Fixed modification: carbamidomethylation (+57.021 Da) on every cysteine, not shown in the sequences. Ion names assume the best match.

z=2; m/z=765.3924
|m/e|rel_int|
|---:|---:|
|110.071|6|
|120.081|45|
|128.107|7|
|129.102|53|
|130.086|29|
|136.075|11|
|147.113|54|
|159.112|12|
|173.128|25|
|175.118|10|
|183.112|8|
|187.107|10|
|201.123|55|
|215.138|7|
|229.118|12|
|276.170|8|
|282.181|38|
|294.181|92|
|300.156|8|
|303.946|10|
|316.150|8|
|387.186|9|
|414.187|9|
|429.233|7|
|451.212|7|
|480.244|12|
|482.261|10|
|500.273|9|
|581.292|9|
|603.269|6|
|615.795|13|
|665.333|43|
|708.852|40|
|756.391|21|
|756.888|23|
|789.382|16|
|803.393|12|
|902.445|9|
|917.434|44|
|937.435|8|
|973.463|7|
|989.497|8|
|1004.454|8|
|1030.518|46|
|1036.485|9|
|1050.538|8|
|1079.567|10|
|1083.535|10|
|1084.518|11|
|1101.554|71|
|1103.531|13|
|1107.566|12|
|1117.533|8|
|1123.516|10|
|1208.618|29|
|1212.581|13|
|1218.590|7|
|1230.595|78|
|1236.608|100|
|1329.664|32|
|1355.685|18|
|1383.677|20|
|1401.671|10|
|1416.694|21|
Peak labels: none made
Peptide: no confident match
Observed mass: 1528.770 Da

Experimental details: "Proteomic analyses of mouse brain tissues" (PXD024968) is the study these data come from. Derived from Mus musculus. Proteolysis: trypsin. Setup: Q Exactive HF, HCD.